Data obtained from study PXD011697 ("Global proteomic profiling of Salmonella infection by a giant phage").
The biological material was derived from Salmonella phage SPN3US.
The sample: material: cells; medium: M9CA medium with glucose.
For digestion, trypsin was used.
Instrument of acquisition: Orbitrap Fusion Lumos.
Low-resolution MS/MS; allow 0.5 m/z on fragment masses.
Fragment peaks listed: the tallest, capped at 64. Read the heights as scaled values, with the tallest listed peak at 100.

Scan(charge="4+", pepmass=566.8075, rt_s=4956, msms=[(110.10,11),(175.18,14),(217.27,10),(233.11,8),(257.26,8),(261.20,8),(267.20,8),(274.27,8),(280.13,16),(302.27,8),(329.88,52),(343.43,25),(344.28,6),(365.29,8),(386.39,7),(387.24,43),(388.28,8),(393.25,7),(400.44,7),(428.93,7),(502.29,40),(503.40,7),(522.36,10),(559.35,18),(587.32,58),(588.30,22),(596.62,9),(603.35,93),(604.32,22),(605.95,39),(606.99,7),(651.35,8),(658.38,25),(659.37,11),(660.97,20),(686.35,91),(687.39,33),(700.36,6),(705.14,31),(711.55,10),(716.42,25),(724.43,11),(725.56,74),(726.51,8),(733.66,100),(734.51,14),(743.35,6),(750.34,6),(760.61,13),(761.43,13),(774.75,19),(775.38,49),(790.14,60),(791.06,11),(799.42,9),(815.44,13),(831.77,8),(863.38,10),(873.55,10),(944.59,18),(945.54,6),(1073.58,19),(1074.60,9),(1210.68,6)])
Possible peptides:
  GERPFVLGPTHEEVITDLVR (confidence 99%)
Elemental formula: C101H162N28O31; Backbone bonds with an ion: 14 of 19; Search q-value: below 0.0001
Marked peaks:
y1: 175.18
y2: 274.27
y3: 387.24
y4: 502.29
y5: 603.35
y5(2+): 302.27
y6: 716.42
y7: 815.44
y8: 944.59
y9: 1073.58
y10: 1210.68
y10(2+): 605.95
y12(2+): 705.14
y13(2+): 733.66
y14(2+): 790.14
b5: 587.32
b6: 686.35
b7: 799.42
b7(2+): 400.44
b8(2+): 428.93
b12(2+): 660.97
b13(2+): 725.56
b14(2+): 775.38
b15(2+): 831.77
y2-17: 257.26
y13-18(2+): 724.43
a6: 658.38
Imm-H: 110.10
y3 M+1: 388.28
y4 M+1: 503.40
b5 M+1: 588.30
y5 M+1: 604.32
b6 M+1: 687.39
y8 M+1: 945.54
y9 M+1: 1074.60